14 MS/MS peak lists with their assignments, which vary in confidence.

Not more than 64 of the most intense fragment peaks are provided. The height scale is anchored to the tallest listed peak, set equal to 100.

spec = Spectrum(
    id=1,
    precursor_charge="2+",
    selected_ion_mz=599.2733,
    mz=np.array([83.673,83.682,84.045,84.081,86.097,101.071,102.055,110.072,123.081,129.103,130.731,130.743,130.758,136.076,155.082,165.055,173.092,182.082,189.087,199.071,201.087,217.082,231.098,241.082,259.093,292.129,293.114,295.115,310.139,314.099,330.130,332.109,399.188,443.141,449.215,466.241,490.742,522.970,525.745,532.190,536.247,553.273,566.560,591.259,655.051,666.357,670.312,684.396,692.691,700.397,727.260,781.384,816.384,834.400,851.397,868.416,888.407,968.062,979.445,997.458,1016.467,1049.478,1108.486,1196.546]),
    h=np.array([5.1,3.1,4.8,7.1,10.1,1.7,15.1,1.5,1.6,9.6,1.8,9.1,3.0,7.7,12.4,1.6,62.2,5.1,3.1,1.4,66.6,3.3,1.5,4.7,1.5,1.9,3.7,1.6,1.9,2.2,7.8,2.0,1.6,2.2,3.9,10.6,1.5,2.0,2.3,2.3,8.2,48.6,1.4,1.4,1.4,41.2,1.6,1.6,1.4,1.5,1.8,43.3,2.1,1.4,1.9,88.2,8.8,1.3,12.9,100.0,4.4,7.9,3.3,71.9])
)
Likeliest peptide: AEESDLSRQY, 0.99
Species: Homo sapiens
Precursor neutral mass: 1196.532 Da
Marked peaks: Imm-E-H2O at 84.045, Imm-L/I at 86.097, Imm-Q at 101.071, Imm-E at 102.055, Imm-Y at 136.076, a2 at 173.092, y1 at 182.082, int(ES-CO) at 189.087, int(ES-H2O) at 199.071, b2 at 201.087, int(ES) at 217.082, int(EE-CO) at 231.098, int(EE-H2O) at 241.082, int(EE) at 259.093, y2-H2O at 292.129, y2-NH3 at 293.114, y2 at 310.139, int(ESD-H2O) at 314.099, b3 at 330.130, int(ESD) at 332.109, y3-NH3 at 449.215, y3 at 466.241, b5 at 532.190, y4-NH3 at 536.247, y4 at 553.273, y5 at 666.357, y6 at 781.384, y7-NH3 at 851.397, y7 at 868.416, b8 at 888.407, y8-H2O at 979.445, y8 at 997.458, b9 at 1016.467, y9-H2O at 1108.486

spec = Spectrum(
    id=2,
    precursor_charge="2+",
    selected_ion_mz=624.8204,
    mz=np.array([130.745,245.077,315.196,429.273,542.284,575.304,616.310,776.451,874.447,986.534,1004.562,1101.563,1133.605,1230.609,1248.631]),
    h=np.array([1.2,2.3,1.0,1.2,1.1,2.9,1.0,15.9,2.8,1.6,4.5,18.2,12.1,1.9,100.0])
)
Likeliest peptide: DEIDAIGGRRF, 0.90
Species: Homo sapiens
Precursor neutral mass: 1247.626 Da
Marked peaks: b2 at 245.077, b10++ at 542.284, y5-NH3 at 575.304, parent-NH3++ at 616.310, y7 at 776.451, y8-NH3 at 874.447, y9 at 1004.562, y10 at 1133.605, parent at 1248.631

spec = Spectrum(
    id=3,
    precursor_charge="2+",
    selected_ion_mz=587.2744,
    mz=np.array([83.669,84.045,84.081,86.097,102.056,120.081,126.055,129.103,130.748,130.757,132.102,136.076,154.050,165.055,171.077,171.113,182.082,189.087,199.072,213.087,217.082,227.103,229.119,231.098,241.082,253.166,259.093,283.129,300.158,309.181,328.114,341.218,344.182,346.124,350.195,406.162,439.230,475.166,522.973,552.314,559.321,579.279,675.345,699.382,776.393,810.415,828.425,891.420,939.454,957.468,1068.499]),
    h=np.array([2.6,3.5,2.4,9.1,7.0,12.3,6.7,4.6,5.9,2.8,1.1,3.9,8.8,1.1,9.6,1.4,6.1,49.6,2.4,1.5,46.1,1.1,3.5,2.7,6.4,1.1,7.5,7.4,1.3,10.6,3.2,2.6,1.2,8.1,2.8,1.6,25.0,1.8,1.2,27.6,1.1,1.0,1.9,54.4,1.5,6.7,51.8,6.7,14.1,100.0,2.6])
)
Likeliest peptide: SEEEFLRTY, 0.99
Species: Homo sapiens
Precursor neutral mass: 1172.534 Da
Marked peaks: Imm-E-H2O at 84.045, Imm-L/I at 86.097, Imm-E at 102.056, Imm-F at 120.081, Imm-Y at 136.076, y1 at 182.082, a2 at 189.087, b2-H2O at 199.072, b2 at 217.082, int(EE-CO) at 231.098, int(EE-H2O) at 241.082, int(EE) at 259.093, y2 at 283.129, b3-H2O at 328.114, b3 at 346.124, y5++ at 350.195, int(EEF) at 406.162, y3 at 439.230, b4 at 475.166, y4 at 552.314, y5 at 699.382, y6-H2O at 810.415, y6 at 828.425, b7 at 891.420, y7-H2O at 939.454, y7 at 957.468, y8-H2O at 1068.499

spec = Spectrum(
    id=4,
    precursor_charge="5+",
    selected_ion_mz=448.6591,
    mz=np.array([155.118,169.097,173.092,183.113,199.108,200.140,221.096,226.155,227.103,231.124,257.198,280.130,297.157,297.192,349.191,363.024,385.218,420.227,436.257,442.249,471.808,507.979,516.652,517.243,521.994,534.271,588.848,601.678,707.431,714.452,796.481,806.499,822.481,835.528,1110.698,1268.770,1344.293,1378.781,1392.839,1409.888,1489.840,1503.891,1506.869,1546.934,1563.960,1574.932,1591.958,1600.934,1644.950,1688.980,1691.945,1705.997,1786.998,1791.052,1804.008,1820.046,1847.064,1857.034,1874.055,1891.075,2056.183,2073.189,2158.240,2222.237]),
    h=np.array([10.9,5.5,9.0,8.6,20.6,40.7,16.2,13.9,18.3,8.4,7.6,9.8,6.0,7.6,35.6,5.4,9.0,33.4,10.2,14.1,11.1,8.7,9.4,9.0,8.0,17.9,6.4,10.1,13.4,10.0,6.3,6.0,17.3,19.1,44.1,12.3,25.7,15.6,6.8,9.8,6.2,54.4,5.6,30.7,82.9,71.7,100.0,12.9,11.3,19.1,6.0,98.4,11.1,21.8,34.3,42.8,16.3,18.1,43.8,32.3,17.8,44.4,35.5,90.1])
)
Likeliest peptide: AKKHNKKGLKKMQANNAKAM, 0.90
Species: Homo sapiens
Precursor neutral mass: 2238.259 Da
Marked peaks: b2-NH3 at 183.113, b2 at 200.140, y2 at 221.096, int(KK) at 257.198, y3 at 349.191, int(NAKA) at 385.218, y4 at 420.227, y5-NH3 at 517.243, y5 at 534.271, b6 at 707.431, b14++ at 796.481, b7 at 835.528, b13-NH3 at 1503.891, a14 at 1563.960, b14-NH3 at 1574.932, b14 at 1591.958, b15-NH3 at 1688.980, b15 at 1705.997, b16 at 1820.046, b17-NH3 at 1874.055, b17 at 1891.075, b19-NH3 at 2073.189

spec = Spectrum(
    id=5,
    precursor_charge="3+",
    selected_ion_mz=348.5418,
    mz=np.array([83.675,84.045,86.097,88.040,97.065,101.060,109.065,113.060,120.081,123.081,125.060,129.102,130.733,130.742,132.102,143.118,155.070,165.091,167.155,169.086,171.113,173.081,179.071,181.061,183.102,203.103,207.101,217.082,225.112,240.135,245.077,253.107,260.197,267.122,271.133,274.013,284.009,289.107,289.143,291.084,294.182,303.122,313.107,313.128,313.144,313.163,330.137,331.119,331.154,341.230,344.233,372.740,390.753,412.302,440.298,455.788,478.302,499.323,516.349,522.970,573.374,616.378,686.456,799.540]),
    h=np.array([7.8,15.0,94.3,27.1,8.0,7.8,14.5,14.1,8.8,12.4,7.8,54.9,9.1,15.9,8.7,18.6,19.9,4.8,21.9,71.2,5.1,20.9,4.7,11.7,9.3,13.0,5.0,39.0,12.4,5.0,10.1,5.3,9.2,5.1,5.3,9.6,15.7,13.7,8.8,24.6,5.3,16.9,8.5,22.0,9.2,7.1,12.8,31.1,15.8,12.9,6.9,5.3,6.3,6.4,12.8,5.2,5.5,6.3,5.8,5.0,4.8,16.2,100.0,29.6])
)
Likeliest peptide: DELGLQKKL, 0.99
Species: Homo sapiens
Precursor neutral mass: 1042.604 Da
Marked peaks: Imm-E-H2O at 84.045, Imm-L/I at 86.097, a1 at 88.040, y1 at 132.102, a2 at 217.082, b2 at 245.077, y2 at 260.197, y8-H2O++ at 455.788, y4-NH3 at 499.323, y4 at 516.349, y6 at 686.456, y7 at 799.540

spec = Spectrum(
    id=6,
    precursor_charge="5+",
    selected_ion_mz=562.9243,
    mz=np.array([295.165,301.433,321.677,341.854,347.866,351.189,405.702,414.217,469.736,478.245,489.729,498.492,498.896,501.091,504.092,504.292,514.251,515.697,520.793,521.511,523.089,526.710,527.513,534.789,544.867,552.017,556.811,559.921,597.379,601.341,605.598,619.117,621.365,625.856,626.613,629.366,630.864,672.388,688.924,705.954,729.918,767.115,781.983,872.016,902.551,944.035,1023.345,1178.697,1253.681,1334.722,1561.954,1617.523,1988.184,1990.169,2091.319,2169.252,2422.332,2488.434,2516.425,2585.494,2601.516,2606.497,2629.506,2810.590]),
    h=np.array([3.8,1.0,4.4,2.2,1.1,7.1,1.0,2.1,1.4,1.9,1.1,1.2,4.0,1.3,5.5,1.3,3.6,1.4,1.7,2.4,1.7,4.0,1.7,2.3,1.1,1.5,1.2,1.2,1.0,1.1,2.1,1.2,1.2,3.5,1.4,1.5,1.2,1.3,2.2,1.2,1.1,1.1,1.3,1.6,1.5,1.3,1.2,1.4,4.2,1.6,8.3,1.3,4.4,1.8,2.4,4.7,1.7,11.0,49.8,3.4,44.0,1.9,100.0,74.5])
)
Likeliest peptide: RGHYKGQQIGKVVQVYRKKYVIY, 0.90
Precursor neutral mass: 2809.585 Da
Marked peaks: y2 at 295.165, b5++ at 321.677, b3 at 351.189, b7-NH3++ at 405.702, b7++ at 414.217, b8-NH3++ at 469.736, b8++ at 478.245, b4 at 514.251, b9++ at 534.789, y11++ at 729.918, y14++ at 872.016, b11 at 1253.681, y18 at 2169.252, a21 at 2488.434, b21 at 2516.425, a22 at 2601.516, b22 at 2629.506, parent at 2810.590

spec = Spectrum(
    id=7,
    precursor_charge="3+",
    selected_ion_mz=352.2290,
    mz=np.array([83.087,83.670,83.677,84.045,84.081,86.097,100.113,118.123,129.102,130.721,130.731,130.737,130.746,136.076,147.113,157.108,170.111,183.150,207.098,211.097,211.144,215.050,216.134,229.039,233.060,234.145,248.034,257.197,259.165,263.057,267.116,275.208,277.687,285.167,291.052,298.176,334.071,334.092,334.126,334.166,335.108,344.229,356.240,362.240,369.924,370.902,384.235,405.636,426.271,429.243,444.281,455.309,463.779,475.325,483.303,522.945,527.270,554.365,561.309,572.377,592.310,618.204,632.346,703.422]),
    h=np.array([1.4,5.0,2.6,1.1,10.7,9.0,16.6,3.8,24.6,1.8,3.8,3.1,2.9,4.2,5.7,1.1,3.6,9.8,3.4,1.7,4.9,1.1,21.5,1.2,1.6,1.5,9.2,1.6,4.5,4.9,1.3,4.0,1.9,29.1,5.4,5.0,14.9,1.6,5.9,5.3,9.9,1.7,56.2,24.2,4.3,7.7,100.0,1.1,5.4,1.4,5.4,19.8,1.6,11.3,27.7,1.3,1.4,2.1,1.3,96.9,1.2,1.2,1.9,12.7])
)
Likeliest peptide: RQVVPISKK, 0.99
Species: Homo sapiens
Precursor neutral mass: 1053.665 Da
Marked peaks: Imm-Q-NH3 at 84.045, Imm-K-NH3 at 84.081, Imm-L/I at 86.097, y1-H2O at 129.102, y1 at 147.113, int(PI-CO) at 183.150, int(PI) at 211.144, int(SK) at 216.134, y2-H2O at 257.197, y2 at 275.208, y5-H2O++ at 277.687, b2 at 285.167, int(PIS) at 298.176, y3-H2O at 344.229, a3 at 356.240, y3 at 362.240, b3 at 384.235, int(PISK) at 426.271, a4 at 455.309, y4 at 475.325, b4 at 483.303, y5-H2O at 554.365, y5 at 572.377

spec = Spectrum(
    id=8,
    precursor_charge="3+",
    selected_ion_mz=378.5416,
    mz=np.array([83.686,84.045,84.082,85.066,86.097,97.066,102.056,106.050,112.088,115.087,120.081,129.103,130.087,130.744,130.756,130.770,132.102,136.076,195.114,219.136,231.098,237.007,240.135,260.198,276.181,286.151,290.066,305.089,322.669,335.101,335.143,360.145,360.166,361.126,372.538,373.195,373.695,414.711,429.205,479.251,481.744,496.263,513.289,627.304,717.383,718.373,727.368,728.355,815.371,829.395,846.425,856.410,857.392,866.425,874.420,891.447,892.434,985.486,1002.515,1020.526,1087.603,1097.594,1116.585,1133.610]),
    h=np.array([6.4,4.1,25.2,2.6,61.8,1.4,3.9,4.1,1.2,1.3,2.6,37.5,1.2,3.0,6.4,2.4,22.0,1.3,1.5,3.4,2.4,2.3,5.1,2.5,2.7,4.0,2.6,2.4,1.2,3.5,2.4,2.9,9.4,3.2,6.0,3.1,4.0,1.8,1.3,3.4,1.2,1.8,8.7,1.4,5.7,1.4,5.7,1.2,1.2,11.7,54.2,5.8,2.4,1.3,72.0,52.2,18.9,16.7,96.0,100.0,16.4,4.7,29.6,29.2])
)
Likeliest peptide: REARMTEKL, 0.99
Species: Homo sapiens
Precursor neutral mass: 1132.603 Da
Marked peaks: Imm-E-H2O at 84.045, Imm-K-NH3 at 84.082, Imm-L/I at 86.097, Imm-E at 102.056, Imm-R-NH3 at 112.088, y1 at 132.102, y2 at 260.198, b2 at 286.151, b5++ at 322.669, parent-H2O+++ at 372.538, b6++ at 373.195, b7-NH3++ at 429.205, b4-NH3 at 496.263, b4 at 513.289, b5-NH3 at 627.304, b6-H2O at 727.368, b6-NH3 at 728.355, a7 at 846.425, b7-H2O at 856.410, b7-NH3 at 857.392, b7 at 874.420, b8-NH3 at 985.486, b8 at 1002.515, parent at 1133.610

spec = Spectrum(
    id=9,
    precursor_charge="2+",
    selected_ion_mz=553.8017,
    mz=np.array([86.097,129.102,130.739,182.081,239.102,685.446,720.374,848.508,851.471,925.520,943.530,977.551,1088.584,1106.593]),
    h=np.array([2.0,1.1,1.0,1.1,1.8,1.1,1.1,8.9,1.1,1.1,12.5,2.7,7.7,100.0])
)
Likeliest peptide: EEARRLLGY, 0.90
Species: Homo sapiens
Precursor neutral mass: 1105.589 Da
Marked peaks: Imm-L/I at 86.097, y1 at 182.081, y2 at 239.102, y7 at 848.508, b7-NH3 at 851.471, b8 at 925.520, y8 at 977.551, parent at 1106.593

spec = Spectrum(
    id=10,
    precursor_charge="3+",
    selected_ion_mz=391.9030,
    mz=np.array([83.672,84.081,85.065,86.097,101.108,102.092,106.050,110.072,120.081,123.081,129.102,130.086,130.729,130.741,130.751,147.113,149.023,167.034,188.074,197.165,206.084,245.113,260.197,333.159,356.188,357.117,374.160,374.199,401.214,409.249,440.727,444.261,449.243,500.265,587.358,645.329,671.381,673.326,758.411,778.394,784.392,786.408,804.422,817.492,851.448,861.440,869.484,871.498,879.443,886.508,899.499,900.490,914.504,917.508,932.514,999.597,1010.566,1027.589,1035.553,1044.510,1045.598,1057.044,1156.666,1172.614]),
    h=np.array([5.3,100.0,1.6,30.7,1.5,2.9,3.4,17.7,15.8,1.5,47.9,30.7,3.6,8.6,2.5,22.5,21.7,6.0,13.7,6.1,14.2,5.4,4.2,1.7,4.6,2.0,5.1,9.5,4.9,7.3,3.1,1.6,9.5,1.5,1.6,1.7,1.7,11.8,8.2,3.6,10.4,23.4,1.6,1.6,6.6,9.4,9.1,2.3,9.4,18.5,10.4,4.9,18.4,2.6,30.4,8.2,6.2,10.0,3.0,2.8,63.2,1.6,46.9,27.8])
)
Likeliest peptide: KLDNSRSILK, 0.99
Species: Homo sapiens
Precursor neutral mass: 1172.687 Da
Marked peaks: Imm-K-NH3 at 84.081, Imm-L/I at 86.097, a1 at 101.108, y1-H2O at 129.102, y1-NH3 at 130.086, y1 at 147.113, y2 at 260.197, b7++ at 401.214, y7++ at 409.249, b8-NH3++ at 449.243, b7-NH3 at 784.392, y7 at 817.492, a8 at 886.508, b8 at 914.504, y8 at 932.514, a9 at 999.597, b9-NH3 at 1010.566, b9 at 1027.589, y9 at 1045.598

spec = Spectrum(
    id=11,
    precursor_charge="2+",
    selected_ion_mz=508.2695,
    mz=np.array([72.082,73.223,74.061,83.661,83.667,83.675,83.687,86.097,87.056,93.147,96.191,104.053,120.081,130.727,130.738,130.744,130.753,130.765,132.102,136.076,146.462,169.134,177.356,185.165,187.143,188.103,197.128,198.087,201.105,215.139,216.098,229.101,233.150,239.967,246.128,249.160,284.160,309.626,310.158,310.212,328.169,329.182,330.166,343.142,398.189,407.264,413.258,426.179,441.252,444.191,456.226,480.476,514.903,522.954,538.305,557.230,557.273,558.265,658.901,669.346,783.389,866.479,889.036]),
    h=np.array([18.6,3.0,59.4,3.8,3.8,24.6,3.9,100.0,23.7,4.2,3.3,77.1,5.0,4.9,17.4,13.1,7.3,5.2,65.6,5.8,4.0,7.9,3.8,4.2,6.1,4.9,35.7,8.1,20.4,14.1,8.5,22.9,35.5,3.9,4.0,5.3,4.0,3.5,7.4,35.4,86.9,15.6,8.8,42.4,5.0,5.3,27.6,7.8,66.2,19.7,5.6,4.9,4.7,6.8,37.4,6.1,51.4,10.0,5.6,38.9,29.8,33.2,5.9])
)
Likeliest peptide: MPVIPMNTI, 0.99
Species: Homo sapiens
Precursor neutral mass: 1014.524 Da
Marked peaks: Imm-V at 72.082, Imm-T at 74.061, Imm-L/I at 86.097, Imm-N at 87.056, Imm-M at 104.053, y1 at 132.102, int(PV-CO) at 169.134, int(NT-CO) at 188.103, int(PV) at 197.128, int(NT-H2O) at 198.087, a2 at 201.105, y2-H2O at 215.139, int(NT) at 216.098, b2 at 229.101, y2 at 233.150, b3-H2O at 310.158, int(PVI) at 310.212, b3 at 328.169, y3-H2O at 329.182, y3-NH3 at 330.166, int(PMN) at 343.142, int(PVIP) at 407.264, a4 at 413.258, b4 at 441.252, int(PMNT) at 444.191, int(IPMN) at 456.226, b5 at 538.305, y5-H2O at 557.273, y5-NH3 at 558.265, b6 at 669.346, b7 at 783.389, y8-H2O at 866.479

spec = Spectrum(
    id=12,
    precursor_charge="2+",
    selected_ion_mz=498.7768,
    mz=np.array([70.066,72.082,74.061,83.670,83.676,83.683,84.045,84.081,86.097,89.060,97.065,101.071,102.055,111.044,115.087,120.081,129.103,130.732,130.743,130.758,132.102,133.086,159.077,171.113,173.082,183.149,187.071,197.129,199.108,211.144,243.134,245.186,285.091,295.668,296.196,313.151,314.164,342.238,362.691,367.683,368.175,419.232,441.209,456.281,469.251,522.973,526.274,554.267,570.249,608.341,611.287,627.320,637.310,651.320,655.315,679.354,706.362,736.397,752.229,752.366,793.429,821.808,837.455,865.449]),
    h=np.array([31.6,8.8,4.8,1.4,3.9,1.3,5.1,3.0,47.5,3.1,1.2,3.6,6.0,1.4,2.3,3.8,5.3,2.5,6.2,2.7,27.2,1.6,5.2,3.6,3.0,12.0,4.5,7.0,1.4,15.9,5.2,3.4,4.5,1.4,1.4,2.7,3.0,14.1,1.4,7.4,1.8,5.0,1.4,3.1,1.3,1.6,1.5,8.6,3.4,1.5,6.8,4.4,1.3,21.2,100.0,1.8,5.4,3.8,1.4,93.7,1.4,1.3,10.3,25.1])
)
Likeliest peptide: TPRNGEPLI, 0.99
Species: Homo sapiens
Precursor neutral mass: 995.539 Da
Marked peaks: Imm-P at 70.066, a1 at 74.061, Imm-E-H2O at 84.045, Imm-L/I at 86.097, Imm-E at 102.055, y1 at 132.102, int(GE-CO) at 159.077, a2 at 171.113, int(PL-CO) at 183.149, int(GE) at 187.071, b2 at 199.108, int(PL) at 211.144, y2 at 245.186, y3 at 342.238, b7-H2O++ at 367.683, b7-NH3++ at 368.175, b4 at 469.251, b5 at 526.274, int(PRNGE) at 554.267, a6 at 627.320, b6-H2O at 637.310, int(PRNGEP) at 651.320, b6 at 655.315, b7 at 752.366, a8 at 837.455, b8 at 865.449

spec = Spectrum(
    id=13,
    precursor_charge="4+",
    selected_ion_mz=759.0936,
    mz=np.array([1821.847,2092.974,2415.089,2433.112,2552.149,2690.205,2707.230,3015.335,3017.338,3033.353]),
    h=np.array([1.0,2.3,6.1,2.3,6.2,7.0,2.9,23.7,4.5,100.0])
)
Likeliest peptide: YYHHPQDRDRYYRNYYGYQGYR, 0.60
Precursor neutral mass: 3032.345 Da
Marked peaks: y13 at 1821.847, y15 at 2092.974, y18-H2O at 2415.089, y18 at 2433.112, y19-H2O at 2552.149, y20-NH3 at 2690.205, y20 at 2707.230, parent at 3033.353

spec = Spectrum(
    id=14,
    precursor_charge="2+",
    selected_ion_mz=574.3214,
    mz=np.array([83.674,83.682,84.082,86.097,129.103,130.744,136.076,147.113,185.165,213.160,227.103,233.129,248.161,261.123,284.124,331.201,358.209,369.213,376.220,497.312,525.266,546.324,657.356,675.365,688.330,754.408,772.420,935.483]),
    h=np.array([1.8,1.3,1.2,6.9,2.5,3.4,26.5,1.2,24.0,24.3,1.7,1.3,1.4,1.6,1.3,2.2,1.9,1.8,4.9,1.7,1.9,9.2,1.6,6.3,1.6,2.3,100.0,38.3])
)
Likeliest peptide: VLYPEGIQTK, 0.99
Species: Homo sapiens
Precursor neutral mass: 1146.628 Da
Marked peaks: Imm-K-NH3 at 84.082, Imm-L/I at 86.097, y1-H2O at 129.103, Imm-Y at 136.076, y1 at 147.113, a2 at 185.165, b2 at 213.160, int(PE) at 227.103, int(YP-CO) at 233.129, y2 at 248.161, int(YP) at 261.123, int(PEG) at 284.124, b3-H2O at 358.209, b3 at 376.220, int(PEGIQ) at 525.266, y5 at 546.324, y6-H2O at 657.356, y6 at 675.365, b7-H2O at 754.408, b7 at 772.420, y8 at 935.483

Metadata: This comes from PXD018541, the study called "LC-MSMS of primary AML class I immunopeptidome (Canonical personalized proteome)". Origin (species): Homo sapiens. Digestion protocol: none (no protease). Which instrument? Q Exactive HF.